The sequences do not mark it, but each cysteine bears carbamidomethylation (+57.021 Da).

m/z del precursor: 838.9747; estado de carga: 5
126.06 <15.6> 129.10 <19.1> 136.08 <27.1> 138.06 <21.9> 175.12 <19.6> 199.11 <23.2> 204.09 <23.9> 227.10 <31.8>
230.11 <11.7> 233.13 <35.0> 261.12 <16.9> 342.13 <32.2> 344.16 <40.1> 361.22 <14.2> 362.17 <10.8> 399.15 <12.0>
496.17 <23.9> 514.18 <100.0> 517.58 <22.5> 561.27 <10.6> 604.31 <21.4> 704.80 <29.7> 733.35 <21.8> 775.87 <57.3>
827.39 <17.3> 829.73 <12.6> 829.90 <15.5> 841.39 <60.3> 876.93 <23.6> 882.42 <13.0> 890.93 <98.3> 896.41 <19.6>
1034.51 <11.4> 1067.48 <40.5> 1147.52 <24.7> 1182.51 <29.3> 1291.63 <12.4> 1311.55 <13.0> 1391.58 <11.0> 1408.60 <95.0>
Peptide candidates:
- KPGYIHGGAASTTHGDMVPEDGDPYTQPEDGNYENESVR	90%
Modified residues: none
Theoretical neutral mass: 4189.8196 Da
Explained intensity: 83%
Backbone bonds with an ion: 13 of 38
Taxon: Mus musculus
Precursor neutral mass: 4189.837 Da
Order not fixed by the main ion series: K1-D16, P19-D23, P24-Q27, G31-N32, N35-E36, S37-V38
Fragment annotation:
m/z 514.18: PEDGD internal
m/z 890.93: b18 2+
m/z 1408.60: y12
m/z 841.39: b17 2+
m/z 775.87: b16 2+
m/z 1067.48: y9
m/z 344.16: PYT-H2O internal
m/z 233.13: PY-CO internal
m/z 342.13: PED internal
m/z 227.10: PE internal
m/z 704.80: y12 2+
m/z 1182.51: y10
m/z 136.08: immonium Y
m/z 1147.52: b23 2+
m/z 199.11: PE-CO internal
m/z 517.58: b16 3+
m/z 733.35: y6
m/z 604.31: y5
m/z 175.12: y1
m/z 896.41: y7
m/z 261.12: PY internal
m/z 361.22: y3
m/z 1311.55: y11
m/z 882.42: b18-NH3 2+
m/z 399.15: PEDG internal
m/z 230.11: TQ internal
m/z 1391.58: y12-NH3
m/z 362.17: PYT internal
m/z 561.27: b17 3+

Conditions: Protease for the digest: trypsin. Acquired on Orbitrap Fusion Lumos with HCD.